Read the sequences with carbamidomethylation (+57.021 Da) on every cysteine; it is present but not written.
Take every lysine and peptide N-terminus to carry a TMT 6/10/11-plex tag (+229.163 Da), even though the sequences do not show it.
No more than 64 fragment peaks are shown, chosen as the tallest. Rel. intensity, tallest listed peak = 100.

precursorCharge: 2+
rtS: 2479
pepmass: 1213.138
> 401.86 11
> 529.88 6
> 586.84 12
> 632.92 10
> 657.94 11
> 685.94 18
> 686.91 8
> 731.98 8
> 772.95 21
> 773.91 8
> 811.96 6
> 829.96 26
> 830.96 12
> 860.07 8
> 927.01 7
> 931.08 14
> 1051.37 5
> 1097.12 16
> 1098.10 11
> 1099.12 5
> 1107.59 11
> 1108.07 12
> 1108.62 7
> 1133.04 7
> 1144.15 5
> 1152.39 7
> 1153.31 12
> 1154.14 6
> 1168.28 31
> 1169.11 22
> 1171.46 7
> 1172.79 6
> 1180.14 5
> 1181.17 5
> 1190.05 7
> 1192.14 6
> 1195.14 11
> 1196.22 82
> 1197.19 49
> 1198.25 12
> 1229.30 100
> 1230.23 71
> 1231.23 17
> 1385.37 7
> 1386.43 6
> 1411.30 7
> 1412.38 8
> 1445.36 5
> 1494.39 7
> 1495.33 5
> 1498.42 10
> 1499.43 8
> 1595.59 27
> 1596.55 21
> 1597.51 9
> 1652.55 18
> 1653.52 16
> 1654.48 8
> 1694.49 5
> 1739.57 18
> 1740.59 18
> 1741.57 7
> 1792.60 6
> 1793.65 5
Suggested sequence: GDQGVSGPP(ox)GVP(ox)GQAQVQEK
ID confidence: favoured
Not ruled out: -
Ion assignments: y3 632.92, y4 731.98, y5 860.07, y6 931.08, y9 1229.30, y11 1385.37, y12 1498.42, y13 1595.59, y14 1652.55, y15 1739.57, b2 401.86, b3 529.88, b4 586.84, b5 685.94, b6 772.95, b7 829.96, b8 927.01, b10 1097.12, b11 1196.22, b14 1494.39, b17 1792.60, b7-18 811.96, a5 657.94, a11 1168.28, b5 13C 686.91, b6 13C 773.91, b7 13C 830.96, b10 13C 1098.10, b11 13C 1197.19, y9 13C 1230.23, y11 13C 1386.43, b14 13C 1495.33, y12 13C 1499.43, y13 13C 1596.55, y14 13C 1653.52, y15 13C 1740.59, b17 13C 1793.65

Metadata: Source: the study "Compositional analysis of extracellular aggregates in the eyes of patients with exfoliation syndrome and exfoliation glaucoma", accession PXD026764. The material is from Homo sapiens. Sample details: material: lens capsule; fraction: 17% acetonitrile elution step. Proteins were cut into peptides with trypsin. The mass spectrometer used was Orbitrap Fusion, with CID as the fragmentation method. Low-resolution MS/MS; allow 0.5 m/z on fragment masses.